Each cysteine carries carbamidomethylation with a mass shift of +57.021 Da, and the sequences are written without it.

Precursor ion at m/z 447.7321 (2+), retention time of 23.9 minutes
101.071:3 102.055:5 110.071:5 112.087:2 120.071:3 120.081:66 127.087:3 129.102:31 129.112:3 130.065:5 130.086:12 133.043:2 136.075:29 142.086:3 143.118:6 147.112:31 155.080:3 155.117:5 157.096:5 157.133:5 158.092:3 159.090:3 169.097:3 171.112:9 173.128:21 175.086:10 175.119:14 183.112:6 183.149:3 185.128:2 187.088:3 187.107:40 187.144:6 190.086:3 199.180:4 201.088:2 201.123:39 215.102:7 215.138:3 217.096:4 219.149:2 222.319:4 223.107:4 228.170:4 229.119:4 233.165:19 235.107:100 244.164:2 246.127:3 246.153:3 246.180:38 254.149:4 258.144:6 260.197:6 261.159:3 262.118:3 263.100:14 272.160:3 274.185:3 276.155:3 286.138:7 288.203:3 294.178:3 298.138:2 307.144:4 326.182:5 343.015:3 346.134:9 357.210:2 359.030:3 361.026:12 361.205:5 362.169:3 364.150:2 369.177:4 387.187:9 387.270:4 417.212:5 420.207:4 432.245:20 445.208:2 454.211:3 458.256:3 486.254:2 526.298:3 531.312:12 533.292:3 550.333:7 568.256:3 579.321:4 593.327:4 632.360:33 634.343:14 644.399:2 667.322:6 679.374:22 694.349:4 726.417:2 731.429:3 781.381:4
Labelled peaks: 235.107 [a2], 120.081 [immonium F], 246.180 [y2], 632.360 [y6], 129.102 [y1-18], 147.112 [y1], 432.245 [y4], 263.100 [b2], 130.086 [y1-17], 531.312 [y5], 387.187 [internal-TVAD], 286.138 [internal-VAD], 361.205 [y3], 228.170 [y2-18], 254.149 [internal-TVA-18], 272.160 [internal-TVA], 364.150 [b3], 445.208 [b4-18]
Plausible peptides: {"DFTVADVK": "99%"}
PTMs: none
Share of listed intensity explained: 44%
Bond coverage: 6 of 7
Neutral mass: 893.450 Da
Order not fixed by the main ion series: D1-F2

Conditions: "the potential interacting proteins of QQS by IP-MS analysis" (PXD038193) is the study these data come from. Derived from Arabidopsis thaliana. Conditions of this sample: material: anthers; time: flower stage 12-15; genotype: QQS overexpression (35S:QQS-Flag); extract: anti-FLAG immunoprecipitation. The digestion used trypsin. Instrument and fragmentation method: LTQ, HCD.